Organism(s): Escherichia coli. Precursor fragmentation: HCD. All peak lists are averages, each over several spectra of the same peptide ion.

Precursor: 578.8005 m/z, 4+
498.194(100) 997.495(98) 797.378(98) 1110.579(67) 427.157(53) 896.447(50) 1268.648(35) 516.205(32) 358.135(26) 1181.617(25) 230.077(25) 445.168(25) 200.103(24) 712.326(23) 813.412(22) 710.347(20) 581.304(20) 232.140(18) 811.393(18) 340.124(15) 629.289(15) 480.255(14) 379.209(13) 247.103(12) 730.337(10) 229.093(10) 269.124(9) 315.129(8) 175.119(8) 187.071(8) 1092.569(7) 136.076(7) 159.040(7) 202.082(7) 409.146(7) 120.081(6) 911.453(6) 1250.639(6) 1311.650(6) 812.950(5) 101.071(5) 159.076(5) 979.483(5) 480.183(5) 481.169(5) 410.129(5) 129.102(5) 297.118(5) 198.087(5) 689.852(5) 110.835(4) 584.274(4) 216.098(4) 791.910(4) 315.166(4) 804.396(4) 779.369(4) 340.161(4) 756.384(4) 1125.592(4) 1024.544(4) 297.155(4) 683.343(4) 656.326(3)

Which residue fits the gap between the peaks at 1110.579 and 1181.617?
Between the peaks lies a gap of 71.038, matching alanine (A), for which the residue mass is 71.037.

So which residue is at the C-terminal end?
R, arginine.

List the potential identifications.
M(ox)ELVLKDAQSALTVSETTFGR
Est. probability: 99%

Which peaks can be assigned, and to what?
ion	m/z
y1	175.119
y2	232.140
y3	379.209
y4	480.255
y5	581.304
y6	710.347
y7	797.378
y8	896.447
y9	997.495
y10	1110.579
y11	1181.617
y12	1268.648
y7-H2O	779.369
y9-H2O	979.483
y10-H2O	1092.569
y12-H2O	1250.639
y13-H2O 2+	689.852
internal SA	159.076
internal DA	187.071
internal QS-H2O	198.087
internal AQ	200.103
internal QS	216.098
internal DAQ	315.129
internal KDA	315.166
immonium Q	101.071
immonium F	120.081

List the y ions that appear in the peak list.
y1, y2, y3, y4, y5, y6, y7, y8, y9, y10, y11 and y12.

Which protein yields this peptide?
Large ribosomal subunit protein uL4 (rplD, P60723), residues 1 to 21.

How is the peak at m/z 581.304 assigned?
Identity of m/z 581.304: y5 - the last 5 residues (TTFGR), charge 1+.